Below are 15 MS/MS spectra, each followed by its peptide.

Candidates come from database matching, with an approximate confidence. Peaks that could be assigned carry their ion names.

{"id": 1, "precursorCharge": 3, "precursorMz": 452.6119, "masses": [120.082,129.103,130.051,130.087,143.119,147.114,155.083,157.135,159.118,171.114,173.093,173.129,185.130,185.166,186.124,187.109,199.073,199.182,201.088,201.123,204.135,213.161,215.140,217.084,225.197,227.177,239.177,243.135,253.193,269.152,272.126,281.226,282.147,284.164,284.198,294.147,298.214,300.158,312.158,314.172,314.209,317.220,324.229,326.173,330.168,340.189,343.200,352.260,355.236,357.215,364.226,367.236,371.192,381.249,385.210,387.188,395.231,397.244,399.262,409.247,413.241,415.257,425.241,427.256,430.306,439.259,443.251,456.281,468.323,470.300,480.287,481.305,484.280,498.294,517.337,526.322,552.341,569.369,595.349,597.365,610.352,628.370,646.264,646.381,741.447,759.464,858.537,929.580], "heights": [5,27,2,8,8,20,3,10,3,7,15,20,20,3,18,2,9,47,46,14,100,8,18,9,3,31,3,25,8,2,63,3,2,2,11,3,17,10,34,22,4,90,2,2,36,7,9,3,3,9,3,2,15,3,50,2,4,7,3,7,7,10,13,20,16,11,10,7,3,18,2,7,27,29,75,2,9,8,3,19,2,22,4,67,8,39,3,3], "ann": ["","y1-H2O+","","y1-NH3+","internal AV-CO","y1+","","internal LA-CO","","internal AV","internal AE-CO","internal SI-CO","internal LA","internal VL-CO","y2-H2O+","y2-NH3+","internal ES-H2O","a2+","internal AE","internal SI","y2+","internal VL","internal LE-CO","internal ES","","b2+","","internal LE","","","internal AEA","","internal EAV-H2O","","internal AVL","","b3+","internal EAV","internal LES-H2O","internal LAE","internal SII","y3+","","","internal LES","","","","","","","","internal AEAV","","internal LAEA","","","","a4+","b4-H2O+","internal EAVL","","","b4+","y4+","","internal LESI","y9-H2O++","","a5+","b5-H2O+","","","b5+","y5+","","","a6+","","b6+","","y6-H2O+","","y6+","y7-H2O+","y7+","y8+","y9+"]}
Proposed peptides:
1) LLAEAVLESIIGK (99%)
Mass error: +4.9 ppm
Intensity explained: 87%
Bonds covered: 11 of 12

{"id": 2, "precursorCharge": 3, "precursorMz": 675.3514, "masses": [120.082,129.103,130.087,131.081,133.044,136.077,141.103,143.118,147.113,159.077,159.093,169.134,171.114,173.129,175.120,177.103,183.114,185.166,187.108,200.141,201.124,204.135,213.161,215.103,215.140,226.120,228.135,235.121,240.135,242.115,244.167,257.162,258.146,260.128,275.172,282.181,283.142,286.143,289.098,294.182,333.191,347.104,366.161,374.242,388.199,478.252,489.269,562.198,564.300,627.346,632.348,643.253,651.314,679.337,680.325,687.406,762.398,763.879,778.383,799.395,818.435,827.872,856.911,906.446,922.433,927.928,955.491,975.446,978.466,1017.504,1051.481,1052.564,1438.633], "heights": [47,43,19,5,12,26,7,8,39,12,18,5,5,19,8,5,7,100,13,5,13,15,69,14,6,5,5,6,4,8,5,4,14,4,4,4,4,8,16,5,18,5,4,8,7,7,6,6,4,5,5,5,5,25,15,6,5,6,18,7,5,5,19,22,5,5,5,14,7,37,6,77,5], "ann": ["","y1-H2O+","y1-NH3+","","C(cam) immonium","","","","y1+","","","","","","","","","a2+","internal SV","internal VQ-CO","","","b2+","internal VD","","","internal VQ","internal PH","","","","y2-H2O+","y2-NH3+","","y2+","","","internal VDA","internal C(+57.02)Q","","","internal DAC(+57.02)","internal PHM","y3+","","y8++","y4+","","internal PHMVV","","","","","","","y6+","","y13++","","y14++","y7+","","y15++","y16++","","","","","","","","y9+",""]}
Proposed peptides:
1) VLVDAC(+57.02)QSVPHMVVDVQK (99%)
Mass error: +4.6 ppm
Intensity explained: 55%
Bonds covered: 12 of 17

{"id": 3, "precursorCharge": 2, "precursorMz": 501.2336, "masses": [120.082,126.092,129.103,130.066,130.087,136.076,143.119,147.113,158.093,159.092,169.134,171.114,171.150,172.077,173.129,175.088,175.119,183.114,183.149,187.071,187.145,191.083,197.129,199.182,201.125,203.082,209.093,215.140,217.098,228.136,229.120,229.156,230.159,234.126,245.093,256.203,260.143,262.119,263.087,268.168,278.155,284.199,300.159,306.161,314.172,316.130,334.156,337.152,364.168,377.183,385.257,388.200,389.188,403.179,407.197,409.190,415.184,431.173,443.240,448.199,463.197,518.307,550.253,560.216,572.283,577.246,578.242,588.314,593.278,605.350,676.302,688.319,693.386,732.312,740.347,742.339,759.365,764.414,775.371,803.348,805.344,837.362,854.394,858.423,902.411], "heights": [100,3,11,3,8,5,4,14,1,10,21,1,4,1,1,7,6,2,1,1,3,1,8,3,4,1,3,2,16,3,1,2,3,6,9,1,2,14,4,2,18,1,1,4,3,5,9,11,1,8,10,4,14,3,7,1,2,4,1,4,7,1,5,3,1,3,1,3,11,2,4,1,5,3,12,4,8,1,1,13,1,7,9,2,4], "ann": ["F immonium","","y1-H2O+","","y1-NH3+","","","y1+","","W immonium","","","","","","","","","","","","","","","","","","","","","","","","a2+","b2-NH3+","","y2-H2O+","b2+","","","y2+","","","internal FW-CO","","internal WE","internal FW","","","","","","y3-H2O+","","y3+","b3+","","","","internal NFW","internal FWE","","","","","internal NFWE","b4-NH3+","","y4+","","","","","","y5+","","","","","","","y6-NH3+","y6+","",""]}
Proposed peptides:
1) FNFWEMK (99%)
Mass error: +5.0 ppm
Intensity explained: 55%
Bonds covered: 6 of 6

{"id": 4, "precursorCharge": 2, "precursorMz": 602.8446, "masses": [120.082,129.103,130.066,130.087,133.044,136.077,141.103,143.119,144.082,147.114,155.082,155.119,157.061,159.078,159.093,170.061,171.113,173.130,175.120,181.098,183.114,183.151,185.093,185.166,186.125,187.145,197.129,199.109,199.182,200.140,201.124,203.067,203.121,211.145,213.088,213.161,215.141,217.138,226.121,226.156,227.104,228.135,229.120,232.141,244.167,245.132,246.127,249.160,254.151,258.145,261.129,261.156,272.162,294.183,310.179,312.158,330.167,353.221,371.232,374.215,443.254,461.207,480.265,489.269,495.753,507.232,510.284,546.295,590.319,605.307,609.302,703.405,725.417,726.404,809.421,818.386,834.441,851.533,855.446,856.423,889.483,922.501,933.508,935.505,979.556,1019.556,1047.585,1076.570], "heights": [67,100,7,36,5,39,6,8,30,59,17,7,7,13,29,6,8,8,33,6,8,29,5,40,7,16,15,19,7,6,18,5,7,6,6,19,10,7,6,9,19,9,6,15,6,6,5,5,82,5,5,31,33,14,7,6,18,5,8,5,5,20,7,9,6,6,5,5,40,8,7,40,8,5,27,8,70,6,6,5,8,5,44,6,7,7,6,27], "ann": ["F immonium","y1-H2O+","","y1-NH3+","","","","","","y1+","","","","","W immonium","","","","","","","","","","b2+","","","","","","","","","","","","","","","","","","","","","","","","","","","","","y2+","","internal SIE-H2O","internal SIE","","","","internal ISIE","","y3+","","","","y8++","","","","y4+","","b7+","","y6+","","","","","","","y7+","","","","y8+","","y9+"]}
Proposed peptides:
1) KGPISIEWFK (99%)
Mass error: +7.8 ppm
Intensity explained: 30%
Bonds covered: 8 of 9

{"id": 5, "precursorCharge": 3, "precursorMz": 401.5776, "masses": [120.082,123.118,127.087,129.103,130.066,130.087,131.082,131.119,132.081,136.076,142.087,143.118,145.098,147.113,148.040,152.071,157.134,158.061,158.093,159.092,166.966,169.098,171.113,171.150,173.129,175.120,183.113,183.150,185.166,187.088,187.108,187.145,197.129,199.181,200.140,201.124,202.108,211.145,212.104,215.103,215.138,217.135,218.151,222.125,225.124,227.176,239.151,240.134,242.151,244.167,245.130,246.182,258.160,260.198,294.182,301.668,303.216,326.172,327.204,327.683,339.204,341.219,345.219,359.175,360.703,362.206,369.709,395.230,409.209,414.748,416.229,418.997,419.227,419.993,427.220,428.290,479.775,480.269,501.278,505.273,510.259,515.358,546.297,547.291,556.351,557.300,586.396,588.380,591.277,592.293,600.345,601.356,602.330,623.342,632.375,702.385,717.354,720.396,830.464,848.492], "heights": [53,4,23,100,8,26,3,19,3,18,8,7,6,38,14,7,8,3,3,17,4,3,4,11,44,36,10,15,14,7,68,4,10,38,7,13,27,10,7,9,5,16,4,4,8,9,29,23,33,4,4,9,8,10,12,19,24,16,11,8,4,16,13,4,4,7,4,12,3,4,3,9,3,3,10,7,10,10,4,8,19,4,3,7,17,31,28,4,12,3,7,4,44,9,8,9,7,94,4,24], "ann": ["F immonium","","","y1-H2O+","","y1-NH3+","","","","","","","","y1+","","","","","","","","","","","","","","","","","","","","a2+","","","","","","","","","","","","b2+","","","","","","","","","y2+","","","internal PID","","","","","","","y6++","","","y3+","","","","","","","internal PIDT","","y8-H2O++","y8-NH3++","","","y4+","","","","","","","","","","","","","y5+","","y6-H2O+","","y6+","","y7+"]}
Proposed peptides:
1) ILQKPIDTFK (99%)
Mass error: +3.2 ppm
Intensity explained: 34%
Bonds covered: 8 of 9

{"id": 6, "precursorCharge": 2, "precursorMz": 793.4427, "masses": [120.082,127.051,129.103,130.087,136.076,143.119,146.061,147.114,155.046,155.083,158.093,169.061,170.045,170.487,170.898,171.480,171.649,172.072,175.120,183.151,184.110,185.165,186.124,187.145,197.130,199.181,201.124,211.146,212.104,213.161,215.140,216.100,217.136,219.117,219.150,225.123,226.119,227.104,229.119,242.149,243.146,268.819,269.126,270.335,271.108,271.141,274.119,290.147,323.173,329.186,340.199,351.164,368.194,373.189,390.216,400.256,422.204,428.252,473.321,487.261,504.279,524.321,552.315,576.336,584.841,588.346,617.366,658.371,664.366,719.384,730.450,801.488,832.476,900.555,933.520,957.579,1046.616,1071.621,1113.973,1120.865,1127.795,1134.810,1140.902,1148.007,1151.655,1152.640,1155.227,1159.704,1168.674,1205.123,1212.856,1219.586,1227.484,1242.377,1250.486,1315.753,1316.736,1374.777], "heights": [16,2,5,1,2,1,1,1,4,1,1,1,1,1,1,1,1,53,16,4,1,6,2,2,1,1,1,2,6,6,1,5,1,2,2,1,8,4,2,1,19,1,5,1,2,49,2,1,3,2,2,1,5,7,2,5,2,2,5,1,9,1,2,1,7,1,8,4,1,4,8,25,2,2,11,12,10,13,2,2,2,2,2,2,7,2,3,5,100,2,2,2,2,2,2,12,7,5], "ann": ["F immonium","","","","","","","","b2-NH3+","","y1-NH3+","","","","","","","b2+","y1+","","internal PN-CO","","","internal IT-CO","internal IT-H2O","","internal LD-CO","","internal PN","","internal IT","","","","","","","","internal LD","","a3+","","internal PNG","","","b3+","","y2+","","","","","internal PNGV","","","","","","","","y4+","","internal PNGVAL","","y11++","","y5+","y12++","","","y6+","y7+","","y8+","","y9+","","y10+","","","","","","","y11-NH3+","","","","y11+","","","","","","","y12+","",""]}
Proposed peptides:
1) GNVFPNGVALITLDR (99%)
Mass error: +5.3 ppm
Intensity explained: 68%
Bonds covered: 12 of 14

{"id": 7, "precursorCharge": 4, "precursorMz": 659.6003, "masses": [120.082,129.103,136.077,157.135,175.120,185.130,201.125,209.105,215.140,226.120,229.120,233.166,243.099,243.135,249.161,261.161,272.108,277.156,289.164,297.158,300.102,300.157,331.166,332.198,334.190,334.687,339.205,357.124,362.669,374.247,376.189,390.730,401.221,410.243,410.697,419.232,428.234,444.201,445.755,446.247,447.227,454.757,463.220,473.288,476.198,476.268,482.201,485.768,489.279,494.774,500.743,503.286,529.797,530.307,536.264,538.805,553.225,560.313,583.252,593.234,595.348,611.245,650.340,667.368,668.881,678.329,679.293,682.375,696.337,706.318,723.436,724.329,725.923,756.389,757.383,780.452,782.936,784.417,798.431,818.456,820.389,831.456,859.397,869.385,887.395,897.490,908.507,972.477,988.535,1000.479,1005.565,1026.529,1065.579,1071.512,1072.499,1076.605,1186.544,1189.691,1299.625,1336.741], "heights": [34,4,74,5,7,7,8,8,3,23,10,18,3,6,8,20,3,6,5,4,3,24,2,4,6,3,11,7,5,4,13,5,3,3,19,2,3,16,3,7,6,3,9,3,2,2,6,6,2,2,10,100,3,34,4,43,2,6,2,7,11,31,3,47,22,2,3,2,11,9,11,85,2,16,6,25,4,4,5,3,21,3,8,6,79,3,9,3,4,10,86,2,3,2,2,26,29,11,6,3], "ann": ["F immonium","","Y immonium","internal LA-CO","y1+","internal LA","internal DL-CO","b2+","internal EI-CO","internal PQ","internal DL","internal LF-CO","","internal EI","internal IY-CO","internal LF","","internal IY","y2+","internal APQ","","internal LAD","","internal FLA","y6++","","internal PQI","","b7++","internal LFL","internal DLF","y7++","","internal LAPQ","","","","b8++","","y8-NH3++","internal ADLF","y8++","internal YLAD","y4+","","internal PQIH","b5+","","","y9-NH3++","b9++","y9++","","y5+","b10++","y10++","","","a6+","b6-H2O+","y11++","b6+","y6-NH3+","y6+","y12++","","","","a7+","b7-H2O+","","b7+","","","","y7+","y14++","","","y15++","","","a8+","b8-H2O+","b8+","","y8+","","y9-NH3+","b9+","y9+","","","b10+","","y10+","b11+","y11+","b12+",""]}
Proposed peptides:
1) HATGDEIYLADLFLAPQIHGAINR (99%)
Mass error: +6.3 ppm
Intensity explained: 87%
Bonds covered: 19 of 23

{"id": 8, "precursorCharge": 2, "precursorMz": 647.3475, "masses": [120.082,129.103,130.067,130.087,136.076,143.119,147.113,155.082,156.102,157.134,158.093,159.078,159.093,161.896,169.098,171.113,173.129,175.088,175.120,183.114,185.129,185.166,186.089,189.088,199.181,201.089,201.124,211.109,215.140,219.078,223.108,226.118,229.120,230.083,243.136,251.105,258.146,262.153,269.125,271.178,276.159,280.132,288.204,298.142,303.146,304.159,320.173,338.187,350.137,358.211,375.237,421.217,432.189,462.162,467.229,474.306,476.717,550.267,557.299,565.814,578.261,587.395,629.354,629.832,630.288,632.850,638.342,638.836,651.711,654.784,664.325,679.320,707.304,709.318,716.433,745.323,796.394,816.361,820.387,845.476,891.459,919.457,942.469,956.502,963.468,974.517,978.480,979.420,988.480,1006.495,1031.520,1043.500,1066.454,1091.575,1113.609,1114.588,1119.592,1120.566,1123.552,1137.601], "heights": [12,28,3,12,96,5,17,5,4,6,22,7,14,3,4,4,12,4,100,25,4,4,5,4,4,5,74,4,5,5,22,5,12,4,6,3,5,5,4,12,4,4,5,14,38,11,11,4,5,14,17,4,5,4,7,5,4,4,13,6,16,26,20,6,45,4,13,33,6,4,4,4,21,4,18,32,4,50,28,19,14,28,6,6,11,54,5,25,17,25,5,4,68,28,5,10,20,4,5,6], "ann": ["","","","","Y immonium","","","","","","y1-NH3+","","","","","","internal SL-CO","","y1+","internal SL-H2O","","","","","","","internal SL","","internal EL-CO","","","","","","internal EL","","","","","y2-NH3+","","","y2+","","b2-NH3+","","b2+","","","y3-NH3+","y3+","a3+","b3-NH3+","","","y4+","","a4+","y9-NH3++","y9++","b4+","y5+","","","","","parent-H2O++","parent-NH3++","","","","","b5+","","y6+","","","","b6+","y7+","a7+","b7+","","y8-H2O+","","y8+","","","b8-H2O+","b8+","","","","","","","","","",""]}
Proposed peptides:
1) YREEELVSLR (99%)
Mass error: +6.2 ppm
Intensity explained: 54%
Bonds covered: 9 of 9

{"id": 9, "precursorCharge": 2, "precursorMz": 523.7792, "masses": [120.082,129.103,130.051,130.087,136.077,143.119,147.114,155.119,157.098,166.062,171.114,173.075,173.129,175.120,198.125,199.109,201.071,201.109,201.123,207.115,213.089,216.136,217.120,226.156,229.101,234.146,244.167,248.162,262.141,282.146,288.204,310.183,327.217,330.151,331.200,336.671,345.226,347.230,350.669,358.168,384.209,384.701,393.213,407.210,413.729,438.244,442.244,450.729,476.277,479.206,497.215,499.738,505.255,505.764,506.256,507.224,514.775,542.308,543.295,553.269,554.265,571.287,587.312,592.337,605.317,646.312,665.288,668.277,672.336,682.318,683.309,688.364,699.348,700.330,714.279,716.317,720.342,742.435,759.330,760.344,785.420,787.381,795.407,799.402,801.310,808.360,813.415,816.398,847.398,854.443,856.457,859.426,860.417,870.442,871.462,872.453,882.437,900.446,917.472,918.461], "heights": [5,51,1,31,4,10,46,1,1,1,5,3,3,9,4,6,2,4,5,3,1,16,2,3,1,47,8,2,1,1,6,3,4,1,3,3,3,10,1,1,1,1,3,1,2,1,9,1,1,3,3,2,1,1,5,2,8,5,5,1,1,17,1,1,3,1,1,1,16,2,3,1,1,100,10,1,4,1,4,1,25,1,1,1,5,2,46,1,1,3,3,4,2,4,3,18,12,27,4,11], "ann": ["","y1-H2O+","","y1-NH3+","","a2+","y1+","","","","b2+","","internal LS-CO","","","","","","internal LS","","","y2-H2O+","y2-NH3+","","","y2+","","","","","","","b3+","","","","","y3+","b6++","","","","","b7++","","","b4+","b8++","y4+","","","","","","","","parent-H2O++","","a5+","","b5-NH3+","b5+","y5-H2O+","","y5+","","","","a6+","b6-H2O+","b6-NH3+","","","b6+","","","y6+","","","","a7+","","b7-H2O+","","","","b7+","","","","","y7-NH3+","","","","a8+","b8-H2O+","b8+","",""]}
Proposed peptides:
1) GLRDEELSK (99%)
Mass error: +3.3 ppm
Intensity explained: 75%
Bonds covered: 7 of 8

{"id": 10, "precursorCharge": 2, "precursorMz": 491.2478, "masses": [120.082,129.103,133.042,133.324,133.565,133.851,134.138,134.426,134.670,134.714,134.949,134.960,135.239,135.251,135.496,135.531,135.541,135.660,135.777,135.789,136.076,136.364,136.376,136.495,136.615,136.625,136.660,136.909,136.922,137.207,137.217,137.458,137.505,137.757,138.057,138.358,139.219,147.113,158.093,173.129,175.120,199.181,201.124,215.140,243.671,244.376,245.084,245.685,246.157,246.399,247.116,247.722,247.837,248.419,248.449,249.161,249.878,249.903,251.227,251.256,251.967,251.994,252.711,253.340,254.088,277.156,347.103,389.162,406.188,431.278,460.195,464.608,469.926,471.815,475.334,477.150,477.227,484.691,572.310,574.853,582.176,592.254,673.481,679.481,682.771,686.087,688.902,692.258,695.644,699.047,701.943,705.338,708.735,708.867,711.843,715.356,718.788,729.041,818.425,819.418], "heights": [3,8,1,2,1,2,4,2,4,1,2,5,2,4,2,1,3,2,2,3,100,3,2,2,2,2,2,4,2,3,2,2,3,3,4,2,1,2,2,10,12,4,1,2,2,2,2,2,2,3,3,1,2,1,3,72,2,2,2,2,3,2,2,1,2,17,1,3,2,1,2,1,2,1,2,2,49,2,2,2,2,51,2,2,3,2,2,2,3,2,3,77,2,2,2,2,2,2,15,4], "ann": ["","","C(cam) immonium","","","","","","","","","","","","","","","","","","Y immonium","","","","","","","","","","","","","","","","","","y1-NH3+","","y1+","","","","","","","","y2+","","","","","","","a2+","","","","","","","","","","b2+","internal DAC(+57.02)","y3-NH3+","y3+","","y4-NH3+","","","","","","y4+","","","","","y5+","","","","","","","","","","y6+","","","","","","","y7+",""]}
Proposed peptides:
1) YLIDAC(+57.02)AR (99%)
Mass error: +6.2 ppm
Intensity explained: 67%
Bonds covered: 7 of 7

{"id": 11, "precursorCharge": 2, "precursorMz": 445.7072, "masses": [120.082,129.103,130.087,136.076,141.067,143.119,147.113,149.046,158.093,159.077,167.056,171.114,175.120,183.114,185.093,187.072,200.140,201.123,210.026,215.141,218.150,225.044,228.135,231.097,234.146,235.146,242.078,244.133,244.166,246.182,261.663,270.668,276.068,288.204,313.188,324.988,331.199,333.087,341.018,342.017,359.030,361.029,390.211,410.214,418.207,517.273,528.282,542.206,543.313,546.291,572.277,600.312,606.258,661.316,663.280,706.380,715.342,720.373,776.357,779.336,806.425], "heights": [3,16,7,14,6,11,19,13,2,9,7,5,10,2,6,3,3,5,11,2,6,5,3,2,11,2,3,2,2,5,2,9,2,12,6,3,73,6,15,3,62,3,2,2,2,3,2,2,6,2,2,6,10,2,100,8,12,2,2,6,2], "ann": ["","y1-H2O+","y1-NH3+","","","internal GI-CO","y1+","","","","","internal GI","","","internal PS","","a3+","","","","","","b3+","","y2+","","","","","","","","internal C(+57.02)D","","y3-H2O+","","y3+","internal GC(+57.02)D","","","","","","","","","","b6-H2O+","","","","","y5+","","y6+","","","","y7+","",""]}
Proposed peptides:
1) GGIGC(+57.02)DPSK (99%)
Mass error: +3.9 ppm
Intensity explained: 50%
Bonds covered: 6 of 8

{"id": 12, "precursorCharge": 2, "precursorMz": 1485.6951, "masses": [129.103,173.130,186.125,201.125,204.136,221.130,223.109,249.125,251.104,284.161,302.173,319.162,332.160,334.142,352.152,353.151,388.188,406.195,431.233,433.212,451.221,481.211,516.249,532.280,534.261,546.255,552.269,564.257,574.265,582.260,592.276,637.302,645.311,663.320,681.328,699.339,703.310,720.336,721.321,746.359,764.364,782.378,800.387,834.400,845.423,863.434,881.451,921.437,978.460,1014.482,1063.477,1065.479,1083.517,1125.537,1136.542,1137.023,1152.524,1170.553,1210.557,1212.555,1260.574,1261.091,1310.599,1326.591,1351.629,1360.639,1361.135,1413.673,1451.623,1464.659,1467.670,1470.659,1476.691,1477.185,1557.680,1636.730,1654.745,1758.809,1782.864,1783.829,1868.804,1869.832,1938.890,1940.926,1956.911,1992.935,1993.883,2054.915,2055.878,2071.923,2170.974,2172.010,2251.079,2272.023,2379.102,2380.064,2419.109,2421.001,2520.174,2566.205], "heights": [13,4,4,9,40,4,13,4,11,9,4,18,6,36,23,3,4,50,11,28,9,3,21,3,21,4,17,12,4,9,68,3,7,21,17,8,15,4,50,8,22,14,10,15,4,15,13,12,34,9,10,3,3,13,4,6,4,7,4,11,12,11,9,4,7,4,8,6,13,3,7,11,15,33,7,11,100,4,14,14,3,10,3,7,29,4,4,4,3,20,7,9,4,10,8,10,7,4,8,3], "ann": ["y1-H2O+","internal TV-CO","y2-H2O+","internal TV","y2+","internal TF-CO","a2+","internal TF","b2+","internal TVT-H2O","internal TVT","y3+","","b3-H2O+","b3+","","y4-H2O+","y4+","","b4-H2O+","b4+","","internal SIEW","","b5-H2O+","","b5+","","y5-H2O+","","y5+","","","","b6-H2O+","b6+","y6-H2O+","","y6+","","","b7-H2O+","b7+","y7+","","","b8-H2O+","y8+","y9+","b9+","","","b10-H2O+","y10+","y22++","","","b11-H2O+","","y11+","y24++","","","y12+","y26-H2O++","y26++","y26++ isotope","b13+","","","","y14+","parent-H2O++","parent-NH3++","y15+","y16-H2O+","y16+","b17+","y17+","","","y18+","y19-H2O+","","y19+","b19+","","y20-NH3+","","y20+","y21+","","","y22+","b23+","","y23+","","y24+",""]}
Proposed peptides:
1) SYTVTFTVDSSKPSGSNSFGSIEWSDGK (99%)
Mass error: +6.4 ppm
Intensity explained: 79%
Bonds covered: 24 of 27

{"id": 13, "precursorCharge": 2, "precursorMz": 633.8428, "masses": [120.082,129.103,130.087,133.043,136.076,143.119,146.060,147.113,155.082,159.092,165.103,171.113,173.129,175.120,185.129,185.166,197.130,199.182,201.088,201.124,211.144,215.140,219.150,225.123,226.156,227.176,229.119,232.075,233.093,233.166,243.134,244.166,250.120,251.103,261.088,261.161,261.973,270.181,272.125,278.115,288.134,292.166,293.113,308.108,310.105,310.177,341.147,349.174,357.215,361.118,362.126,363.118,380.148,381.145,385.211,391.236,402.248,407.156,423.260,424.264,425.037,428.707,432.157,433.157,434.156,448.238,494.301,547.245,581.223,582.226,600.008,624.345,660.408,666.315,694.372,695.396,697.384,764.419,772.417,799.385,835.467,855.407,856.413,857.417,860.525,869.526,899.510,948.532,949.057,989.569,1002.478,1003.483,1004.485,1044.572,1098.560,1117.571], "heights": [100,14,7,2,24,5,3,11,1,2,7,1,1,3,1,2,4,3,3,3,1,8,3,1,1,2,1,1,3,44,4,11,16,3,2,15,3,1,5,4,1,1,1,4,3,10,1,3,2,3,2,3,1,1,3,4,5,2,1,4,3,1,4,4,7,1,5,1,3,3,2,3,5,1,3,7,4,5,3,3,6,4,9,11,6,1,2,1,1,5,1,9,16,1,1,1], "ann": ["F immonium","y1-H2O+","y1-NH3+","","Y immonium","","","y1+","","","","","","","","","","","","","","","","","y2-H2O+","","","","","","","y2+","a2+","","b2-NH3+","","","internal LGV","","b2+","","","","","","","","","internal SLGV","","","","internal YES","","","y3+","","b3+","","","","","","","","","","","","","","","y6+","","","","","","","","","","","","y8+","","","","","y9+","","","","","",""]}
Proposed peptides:
1) NYESLGVLFPK (99%)
Mass error: +4.3 ppm
Intensity explained: 41%
Bonds covered: 6 of 10

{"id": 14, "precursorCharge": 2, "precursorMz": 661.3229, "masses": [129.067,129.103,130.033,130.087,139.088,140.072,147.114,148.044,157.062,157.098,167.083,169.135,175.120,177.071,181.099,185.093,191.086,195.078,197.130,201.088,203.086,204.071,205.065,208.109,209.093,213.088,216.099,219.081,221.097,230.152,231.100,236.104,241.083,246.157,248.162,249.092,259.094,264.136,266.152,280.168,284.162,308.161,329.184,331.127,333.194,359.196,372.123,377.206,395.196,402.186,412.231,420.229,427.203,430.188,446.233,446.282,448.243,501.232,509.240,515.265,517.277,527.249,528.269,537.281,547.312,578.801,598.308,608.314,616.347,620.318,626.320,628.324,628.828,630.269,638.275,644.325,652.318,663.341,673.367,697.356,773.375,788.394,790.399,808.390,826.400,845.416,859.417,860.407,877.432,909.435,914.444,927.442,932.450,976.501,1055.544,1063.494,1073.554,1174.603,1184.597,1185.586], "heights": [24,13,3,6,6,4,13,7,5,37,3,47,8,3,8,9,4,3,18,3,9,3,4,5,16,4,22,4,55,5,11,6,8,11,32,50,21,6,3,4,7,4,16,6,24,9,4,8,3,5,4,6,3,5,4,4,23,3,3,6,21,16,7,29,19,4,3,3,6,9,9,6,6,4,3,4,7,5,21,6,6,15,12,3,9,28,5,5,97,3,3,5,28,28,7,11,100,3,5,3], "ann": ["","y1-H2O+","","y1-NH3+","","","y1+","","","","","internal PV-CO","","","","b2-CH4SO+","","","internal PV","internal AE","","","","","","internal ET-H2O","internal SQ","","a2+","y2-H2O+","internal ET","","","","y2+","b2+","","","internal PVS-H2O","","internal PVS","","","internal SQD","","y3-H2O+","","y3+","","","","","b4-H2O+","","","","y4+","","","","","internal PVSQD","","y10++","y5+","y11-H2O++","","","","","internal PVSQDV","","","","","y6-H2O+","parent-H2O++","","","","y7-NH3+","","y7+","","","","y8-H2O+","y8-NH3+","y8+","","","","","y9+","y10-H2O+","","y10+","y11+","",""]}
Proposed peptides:
1) M(+15.99)TPVSQDVAETK (99%)
Mass error: +6.1 ppm
Intensity explained: 57%
Bonds covered: 10 of 11

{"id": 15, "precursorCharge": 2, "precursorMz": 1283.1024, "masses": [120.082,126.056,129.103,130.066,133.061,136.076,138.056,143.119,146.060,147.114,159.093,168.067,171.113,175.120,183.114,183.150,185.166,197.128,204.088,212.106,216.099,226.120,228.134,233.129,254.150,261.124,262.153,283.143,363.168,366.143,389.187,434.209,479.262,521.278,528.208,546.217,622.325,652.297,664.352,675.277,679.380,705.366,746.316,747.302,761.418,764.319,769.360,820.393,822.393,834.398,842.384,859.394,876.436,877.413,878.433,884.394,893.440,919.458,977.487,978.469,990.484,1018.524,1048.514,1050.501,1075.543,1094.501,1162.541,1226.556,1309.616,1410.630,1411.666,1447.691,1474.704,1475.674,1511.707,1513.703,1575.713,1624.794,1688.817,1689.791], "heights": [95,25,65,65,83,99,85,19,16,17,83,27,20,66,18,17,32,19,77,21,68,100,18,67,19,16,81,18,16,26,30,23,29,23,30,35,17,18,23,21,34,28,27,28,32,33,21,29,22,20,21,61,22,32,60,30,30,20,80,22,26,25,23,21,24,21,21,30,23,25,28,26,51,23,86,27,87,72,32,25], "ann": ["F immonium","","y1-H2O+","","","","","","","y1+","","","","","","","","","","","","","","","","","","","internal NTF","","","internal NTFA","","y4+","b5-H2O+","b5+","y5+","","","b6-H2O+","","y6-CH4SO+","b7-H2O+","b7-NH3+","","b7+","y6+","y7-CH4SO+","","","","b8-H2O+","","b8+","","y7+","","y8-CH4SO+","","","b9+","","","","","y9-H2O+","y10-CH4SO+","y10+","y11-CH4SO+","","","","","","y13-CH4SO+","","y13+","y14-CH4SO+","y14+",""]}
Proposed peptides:
1) DSQNTFALLTTFNEVDM(+15.99)TNLM(+15.99)K (90%)
Mass error: +5.0 ppm
Intensity explained: 35%
Bonds covered: 10 of 21

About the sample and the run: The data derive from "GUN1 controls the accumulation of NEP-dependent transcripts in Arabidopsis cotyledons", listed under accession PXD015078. Source organism: Arabidopsis thaliana. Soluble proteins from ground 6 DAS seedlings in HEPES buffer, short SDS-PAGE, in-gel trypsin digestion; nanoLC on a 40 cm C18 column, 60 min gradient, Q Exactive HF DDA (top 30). Digest: trypsin.